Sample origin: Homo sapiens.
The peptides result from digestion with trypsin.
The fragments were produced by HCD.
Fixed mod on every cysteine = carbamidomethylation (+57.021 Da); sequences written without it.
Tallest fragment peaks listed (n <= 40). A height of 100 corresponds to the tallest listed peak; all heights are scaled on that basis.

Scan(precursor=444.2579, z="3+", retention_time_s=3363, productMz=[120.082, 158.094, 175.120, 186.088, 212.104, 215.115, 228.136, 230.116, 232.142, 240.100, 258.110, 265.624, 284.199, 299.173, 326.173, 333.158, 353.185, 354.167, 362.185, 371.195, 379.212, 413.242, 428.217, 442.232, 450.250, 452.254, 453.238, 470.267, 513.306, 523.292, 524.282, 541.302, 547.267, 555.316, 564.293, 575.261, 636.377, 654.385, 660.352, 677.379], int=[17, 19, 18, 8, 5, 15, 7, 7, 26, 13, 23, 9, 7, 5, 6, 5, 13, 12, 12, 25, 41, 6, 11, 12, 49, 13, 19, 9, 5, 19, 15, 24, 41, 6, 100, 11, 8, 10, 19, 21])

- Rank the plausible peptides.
  QEIVALLNAFGR
Confidence: 0.99

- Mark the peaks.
  imm F at 120.082, y1-NH3 at 158.094, y1 at 175.120, NA internal at 186.088, y2-NH3 at 215.115, LN internal at 228.136, a2 at 230.116, y2 at 232.142, b2-H2O at 240.100, b2 at 258.110, IVA internal at 284.199, LNA internal at 299.173, NAF internal at 333.158, b3-H2O at 353.185, b3-NH3 at 354.167, y3-NH3 at 362.185, b3 at 371.195, y3 at 379.212, EIVA internal at 413.242, y4 at 450.250, b4-H2O at 452.254, b4-NH3 at 453.238, b4 at 470.267, a5 at 513.306, b5-H2O at 523.292, b5 at 541.302, y5-NH3 at 547.267, y5 at 564.293, b6-H2O at 636.377, b6 at 654.385, y6-NH3 at 660.352, y6 at 677.379